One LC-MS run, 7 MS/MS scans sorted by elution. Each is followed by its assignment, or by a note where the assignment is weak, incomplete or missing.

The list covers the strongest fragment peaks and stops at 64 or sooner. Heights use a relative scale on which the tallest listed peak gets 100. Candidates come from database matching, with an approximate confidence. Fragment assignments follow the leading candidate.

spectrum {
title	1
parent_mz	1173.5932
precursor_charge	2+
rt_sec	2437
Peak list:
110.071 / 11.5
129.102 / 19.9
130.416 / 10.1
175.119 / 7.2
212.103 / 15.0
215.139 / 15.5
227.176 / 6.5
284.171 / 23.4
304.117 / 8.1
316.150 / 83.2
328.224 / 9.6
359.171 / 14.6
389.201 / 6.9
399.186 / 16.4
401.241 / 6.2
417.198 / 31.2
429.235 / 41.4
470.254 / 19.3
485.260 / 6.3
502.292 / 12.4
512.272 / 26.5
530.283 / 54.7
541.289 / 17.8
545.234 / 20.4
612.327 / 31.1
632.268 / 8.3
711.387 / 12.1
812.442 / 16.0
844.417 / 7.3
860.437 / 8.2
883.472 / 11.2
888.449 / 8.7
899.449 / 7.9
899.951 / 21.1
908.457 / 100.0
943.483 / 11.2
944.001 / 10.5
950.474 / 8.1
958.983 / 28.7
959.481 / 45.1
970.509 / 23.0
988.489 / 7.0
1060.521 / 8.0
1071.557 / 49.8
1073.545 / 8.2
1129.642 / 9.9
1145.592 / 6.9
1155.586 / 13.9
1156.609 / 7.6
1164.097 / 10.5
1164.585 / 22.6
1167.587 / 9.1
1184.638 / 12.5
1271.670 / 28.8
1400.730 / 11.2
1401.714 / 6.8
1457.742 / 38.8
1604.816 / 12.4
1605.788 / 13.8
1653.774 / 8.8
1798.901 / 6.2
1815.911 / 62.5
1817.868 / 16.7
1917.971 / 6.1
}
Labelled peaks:
y2 +HK: 284.171
y3 +W: 470.254
y4 +A: 541.289
y5 +A: 612.327
y6 +V: 711.387
y7 +T: 812.442
y8 +A: 883.472
y9 +S: 970.509
y10 +T: 1071.557
y11 +I: 1184.638
y12 +S: 1271.670
y13 +E: 1400.730
y14 +G: 1457.742
y15 +F: 1604.816
y17 +PN: 1815.911
y17^2+: 908.457
y18^2+ +T: 958.983
b3 +SDI: 316.150
b4 +L: 429.235
b5 +T: 530.283
b8 +PNF: 888.449
y1-18: 129.102
y17-17: 1798.901
y17-18^2+: 899.449
y17-17^2+: 899.951
y18-17^2+: 950.474
b5-18: 512.272
a4: 401.241
p-18^2+: 1164.097
p-17^2+: 1164.585
PN internal: 212.103
LT internal: 215.139
IL internal: 227.176
ILT internal: 328.224
PNF internal: 359.171
SITS internal: 389.201
PNFGE internal: 545.234
PNFGES internal: 632.268
Imm-H: 110.071
y18^2+ isotope: 959.481
Best candidate: SDILTPNFGESITSATVAAWHK picked at isotope +1
Certainty: 0.99
Modified residues: none | Residues whose order the peaks leave open: S1-I3, P6-N7, H21-K22

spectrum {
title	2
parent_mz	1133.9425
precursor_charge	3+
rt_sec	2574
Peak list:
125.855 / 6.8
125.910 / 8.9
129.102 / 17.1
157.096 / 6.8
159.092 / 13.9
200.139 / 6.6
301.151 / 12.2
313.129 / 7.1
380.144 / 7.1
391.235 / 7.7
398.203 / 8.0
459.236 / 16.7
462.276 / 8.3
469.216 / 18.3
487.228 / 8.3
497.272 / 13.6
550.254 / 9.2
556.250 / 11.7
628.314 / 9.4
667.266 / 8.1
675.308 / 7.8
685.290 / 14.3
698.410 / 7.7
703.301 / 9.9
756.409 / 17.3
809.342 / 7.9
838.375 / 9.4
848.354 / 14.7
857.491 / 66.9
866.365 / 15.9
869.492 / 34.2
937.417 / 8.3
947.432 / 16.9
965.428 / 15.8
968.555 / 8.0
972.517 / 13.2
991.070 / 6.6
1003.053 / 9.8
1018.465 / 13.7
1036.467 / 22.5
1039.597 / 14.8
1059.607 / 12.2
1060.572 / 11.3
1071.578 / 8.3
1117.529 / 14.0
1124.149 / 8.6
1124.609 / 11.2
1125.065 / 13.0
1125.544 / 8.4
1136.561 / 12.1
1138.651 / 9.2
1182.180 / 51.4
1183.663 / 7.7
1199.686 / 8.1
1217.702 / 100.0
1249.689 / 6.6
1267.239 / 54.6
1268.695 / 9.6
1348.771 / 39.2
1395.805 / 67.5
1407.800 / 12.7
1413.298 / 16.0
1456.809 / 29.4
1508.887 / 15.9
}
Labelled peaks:
y3 +MLK: 391.235
y4 +A: 462.276
y8: 857.491
y9 +D: 972.517
y10 +V: 1071.578
y11 +K: 1199.686
y13 +PV: 1395.805
y13^2+: 698.410
y14 +L: 1508.887
y18^2+: 991.070
y22^2+: 1182.180
y23^2+ +A: 1217.702
y24^2+ +V: 1267.239
y25^2+ +Y: 1348.771
y26^2+ +E: 1413.298
y27^2+ +S: 1456.809
b2 +GV: 157.096
b4 +GS: 301.151
b5 +W: 487.228
b7 +SE: 703.301
b8 +Y: 866.365
b9 +V: 965.428
b10 +A: 1036.467
y21-17^2+: 1124.149
b5-18: 469.216
b6-18: 556.250
b7-18: 685.290
b8-18: 848.354
b9-18: 947.432
b10-18: 1018.465
b11-18: 1117.529
a2: 129.102
a5: 459.236
a7: 675.308
a8: 838.375
SEY internal: 380.144
PSVN internal: 398.203
PSVNV internal: 497.272
PSVNVM internal: 628.314
Imm-W: 159.092
Best candidate: GVGSWSEYVAVPSVNVMKLPVKVDPVQAAMLK picked at isotope +1
Certainty: 0.98
Modified residues: none | Residues whose order the peaks leave open: G1-V2, G3-S4, V11-V14, N15-K18, P20-V21, P25-A28, M30-K32

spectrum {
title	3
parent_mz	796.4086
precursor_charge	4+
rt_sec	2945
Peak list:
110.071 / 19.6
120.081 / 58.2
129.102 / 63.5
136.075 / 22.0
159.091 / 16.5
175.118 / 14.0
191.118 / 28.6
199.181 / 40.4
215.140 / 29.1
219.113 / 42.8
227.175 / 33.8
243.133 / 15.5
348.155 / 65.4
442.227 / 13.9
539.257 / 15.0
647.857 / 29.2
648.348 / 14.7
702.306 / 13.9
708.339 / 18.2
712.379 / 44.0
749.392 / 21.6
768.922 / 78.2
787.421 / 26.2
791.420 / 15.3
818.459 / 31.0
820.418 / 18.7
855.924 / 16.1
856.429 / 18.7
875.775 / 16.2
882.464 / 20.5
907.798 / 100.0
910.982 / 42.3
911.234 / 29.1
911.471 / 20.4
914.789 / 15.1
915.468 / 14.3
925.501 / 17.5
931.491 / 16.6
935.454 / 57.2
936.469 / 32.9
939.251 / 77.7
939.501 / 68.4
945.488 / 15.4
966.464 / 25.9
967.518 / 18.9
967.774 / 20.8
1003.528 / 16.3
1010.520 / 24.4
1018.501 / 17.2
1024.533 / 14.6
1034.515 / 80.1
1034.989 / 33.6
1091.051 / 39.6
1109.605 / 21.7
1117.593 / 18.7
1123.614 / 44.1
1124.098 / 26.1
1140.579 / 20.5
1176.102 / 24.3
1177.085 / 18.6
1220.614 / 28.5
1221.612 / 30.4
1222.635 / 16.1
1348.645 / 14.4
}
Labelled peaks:
y1 +R: 175.118
y11^2+: 708.339
y17^2+: 1034.515
y18^2+ +L: 1091.051
y19^2+ +V: 1140.579
y20^2+ +A: 1176.102
y24^3+: 907.798
y25^3+ +L: 945.488
b2 +FA: 219.113
b3 +E: 348.155
b22-18^2+: 1177.085
a2: 191.118
PSSVA internal: 442.227
Imm-H: 110.071
Imm-F: 120.081
Imm-W: 159.091
Best candidate: FAELPSSVAVLHSLLSDGERFDEWHAIR picked at isotope +1
Certainty: 0.90
Modified residues: none | Residues whose order the peaks leave open: F1-A2, P5-V8, H12-D17, G18-I27

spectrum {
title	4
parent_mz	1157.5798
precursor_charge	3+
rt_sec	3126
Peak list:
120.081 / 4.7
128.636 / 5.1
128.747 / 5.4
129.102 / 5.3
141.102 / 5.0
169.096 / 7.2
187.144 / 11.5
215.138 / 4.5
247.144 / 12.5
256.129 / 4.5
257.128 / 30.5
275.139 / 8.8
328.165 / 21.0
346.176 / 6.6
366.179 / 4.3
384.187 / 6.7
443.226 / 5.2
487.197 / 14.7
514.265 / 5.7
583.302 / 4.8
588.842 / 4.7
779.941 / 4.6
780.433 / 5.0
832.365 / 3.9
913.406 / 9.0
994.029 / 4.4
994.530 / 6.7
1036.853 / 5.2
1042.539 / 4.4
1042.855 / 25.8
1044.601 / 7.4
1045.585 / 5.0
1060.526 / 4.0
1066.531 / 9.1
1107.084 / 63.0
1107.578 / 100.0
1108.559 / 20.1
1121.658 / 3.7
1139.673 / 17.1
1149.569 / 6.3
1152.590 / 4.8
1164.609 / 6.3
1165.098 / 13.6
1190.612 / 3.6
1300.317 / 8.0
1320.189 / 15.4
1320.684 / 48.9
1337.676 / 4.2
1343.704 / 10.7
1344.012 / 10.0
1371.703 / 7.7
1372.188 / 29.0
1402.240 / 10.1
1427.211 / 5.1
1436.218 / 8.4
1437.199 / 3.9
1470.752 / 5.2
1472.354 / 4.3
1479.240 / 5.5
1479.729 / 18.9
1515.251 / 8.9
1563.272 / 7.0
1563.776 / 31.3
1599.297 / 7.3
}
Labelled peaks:
y11^2+: 588.842
y15^2+: 779.941
y18^2+ +WQN: 994.029
y20^2+ +PE: 1107.084
y21^2+ +D: 1164.609
y24^2+ +PTI: 1320.189
y25^2+ +C: 1371.703
y27^2+ +SQ: 1479.240
y29^2+ +PA: 1563.272
b2 +[+26.0157]-FT: 275.139
b3 +A: 346.176
b4 +P: 443.226
b5 +A: 514.265
b8 +SQC: 832.365
y26-17^2+: 1427.211
b2-18: 257.128
b3-18: 328.165
a2: 247.144
PAS internal: 256.129
PASQ internal: 384.187
PASQC internal: 487.197
Imm-F: 120.081
y18^2+ isotope: 994.530
y20^2+ isotope: 1107.578
y27^2+ isotope: 1479.729
Best candidate: [+26.0157]-FTAPASQCPTIDPEWQNPEGVSLSAILFGGRR
Certainty: 0.40
Other possibilities: none of these (confidence 0.60)

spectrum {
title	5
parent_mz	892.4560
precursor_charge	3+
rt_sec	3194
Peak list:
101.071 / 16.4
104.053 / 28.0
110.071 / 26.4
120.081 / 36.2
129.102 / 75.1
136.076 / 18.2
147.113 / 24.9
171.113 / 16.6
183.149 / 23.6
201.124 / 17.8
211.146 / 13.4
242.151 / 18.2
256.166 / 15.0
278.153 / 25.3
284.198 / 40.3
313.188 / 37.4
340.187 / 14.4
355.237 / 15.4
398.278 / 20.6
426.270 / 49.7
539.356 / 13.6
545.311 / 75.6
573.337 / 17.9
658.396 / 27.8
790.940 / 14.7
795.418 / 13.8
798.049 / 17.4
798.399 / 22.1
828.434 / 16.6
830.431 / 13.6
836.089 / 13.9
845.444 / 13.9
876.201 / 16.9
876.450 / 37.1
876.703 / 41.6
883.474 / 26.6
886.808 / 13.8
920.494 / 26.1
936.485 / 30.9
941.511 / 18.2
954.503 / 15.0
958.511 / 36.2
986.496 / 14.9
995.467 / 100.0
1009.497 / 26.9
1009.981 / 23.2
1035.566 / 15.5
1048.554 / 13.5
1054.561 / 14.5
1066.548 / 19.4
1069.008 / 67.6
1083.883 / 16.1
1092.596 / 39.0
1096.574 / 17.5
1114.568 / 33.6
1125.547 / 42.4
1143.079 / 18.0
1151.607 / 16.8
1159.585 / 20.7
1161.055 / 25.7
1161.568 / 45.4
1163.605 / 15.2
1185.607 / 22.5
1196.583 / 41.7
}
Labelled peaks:
y1 +K: 147.113
y2 +M: 278.153
y5 +PGI: 545.311
y6 +I: 658.396
y8 +YD: 936.485
y9 +V: 1035.566
y10 +G: 1092.596
y11 +A: 1163.605
y18^2+: 995.467
y19^2+ +F: 1069.008
y20^2+ +L: 1125.547
y21^2+ +A: 1161.055
y22^2+ +A: 1196.583
b2 +LG: 171.113
b3 +I: 284.198
b4 +A: 355.237
b5 +A: 426.270
b6 +L: 539.356
b19^2+: 1009.497
b21^2+ +IP: 1114.568
b22^2+ +G: 1143.079
y1-18: 129.102
a5: 398.278
IP-28 internal: 183.149
IP internal: 211.146
GIA internal: 242.151
IAA internal: 256.166
GIAA internal: 313.188
Imm-M: 104.053
Imm-F: 120.081
Imm-Y: 136.076
Best candidate: LGIAALFPKEMGMMAGVYDIPGIMK plus a sodium ion in place of a proton (+21.982 Da), site not determined
Certainty: 0.90

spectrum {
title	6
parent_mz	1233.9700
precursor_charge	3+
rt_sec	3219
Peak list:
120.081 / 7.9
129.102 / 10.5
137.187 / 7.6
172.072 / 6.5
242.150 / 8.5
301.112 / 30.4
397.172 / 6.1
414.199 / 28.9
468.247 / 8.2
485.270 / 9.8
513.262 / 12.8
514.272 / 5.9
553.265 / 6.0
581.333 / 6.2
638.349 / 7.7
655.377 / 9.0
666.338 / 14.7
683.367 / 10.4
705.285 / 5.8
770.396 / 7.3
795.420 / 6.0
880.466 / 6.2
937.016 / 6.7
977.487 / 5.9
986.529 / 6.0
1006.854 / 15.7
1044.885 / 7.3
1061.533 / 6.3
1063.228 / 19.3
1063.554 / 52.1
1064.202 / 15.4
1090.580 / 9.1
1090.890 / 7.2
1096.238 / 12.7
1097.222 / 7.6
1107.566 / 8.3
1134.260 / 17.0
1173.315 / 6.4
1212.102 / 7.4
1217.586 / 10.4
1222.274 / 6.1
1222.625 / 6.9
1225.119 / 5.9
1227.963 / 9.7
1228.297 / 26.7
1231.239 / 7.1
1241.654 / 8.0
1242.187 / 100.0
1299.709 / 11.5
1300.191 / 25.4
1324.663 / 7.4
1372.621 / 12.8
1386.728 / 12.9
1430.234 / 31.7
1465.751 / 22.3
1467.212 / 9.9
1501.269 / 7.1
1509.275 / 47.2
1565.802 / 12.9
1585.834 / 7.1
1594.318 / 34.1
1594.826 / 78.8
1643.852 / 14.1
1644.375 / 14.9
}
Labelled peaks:
y13^2+: 795.420
y15^2+ +AV: 880.466
y16^2+ +L: 937.016
y17^2+ +V: 986.529
y22^2+: 1242.187
y23^2+ +D: 1299.709
y24^2+ +C[+71.0371]: 1386.728
y25^2+ +S: 1430.234
y26^2+ +A: 1465.751
y27^2+ +S: 1509.275
y28^2+ +L: 1565.802
y29^2+ +G: 1594.318
y30^2+ +V: 1643.852
b2 +GN: 172.072
b3 +E: 301.112
b4 +L: 414.199
b5 +V: 513.262
b7 +GL: 683.367
b8 +S: 770.396
y29-17^2+: 1585.834
b4-17: 397.172
b6-17: 553.265
b7-17: 666.338
a5: 485.270
a7: 655.377
p-18^3+: 1227.963
p-17^3+: 1228.297
Imm-F: 120.081
y29^2+ isotope: 1594.826
Best candidate: GNELVGLSASC[+71.0371]DPSAQKVLAVTHTMISRFLEQAR
Certainty: 0.40
Other possibilities: none of these (confidence 0.60)

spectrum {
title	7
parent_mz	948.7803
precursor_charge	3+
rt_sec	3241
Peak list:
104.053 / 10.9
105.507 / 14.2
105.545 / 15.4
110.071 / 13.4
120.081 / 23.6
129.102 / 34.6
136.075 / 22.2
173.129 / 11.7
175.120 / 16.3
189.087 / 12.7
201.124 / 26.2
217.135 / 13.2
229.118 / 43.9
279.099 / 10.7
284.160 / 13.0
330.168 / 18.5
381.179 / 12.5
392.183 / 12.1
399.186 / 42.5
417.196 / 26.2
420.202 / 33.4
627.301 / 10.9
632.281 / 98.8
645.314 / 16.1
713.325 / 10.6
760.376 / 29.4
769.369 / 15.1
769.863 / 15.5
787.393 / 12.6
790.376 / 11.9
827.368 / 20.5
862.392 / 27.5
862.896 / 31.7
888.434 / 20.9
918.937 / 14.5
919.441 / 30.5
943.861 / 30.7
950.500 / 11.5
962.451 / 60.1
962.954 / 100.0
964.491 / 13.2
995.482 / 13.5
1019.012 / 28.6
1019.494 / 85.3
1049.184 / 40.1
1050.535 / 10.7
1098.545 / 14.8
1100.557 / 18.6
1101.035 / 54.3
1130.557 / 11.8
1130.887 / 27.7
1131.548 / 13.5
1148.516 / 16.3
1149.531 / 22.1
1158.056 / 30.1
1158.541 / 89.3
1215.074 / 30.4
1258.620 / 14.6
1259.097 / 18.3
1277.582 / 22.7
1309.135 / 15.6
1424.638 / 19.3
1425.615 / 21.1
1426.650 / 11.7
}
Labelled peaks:
y1 +R: 175.120
y3 +C[+71.0371]A: 420.202
y5 +PD: 632.281
y6 +K: 760.376
y7 +Q: 888.434
y8 +M: 1019.494
y9 +E: 1148.516
y10 +E: 1277.582
y11 +F: 1424.638
y12^2+ +L: 769.369
y14^2+ +AD: 862.392
y15^2+ +L: 918.937
y16^2+ +S: 962.451
y17^2+ +L: 1019.012
y19^2+ +DY: 1158.056
b2 +LD: 229.118
b3 +T: 330.168
b4 +S: 417.196
b6 +LD: 645.314
y19-17^2+: 1149.531
b4-18: 399.186
b6-18: 627.301
b7-18: 790.376
b19-17^2+: 1098.545
a2: 201.124
TS internal: 189.087
DY internal: 279.099
LDY internal: 392.183
Imm-M: 104.053
Imm-F: 120.081
Imm-Y: 136.075
y14^2+ isotope: 862.896
y15^2+ isotope: 919.441
y16^2+ isotope: 962.954
Best candidate: LDTSLDYLSLADLFEEMQKPDC[+71.0371]AR
Certainty: 0.40
Other possibilities: none of these (confidence 0.60)

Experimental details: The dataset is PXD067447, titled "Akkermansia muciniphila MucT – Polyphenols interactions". The sample was prepared from Akkermansia muciniphila ATCC BAA-835. Conditions of this sample: strain: MucT (ATCC BAA-835); material: cells; medium: basal medium; treatment: vehicle control; time: 21 h. The digestion used trypsin. Which instrument and fragmentation? Orbitrap Exploris 480 and HCD.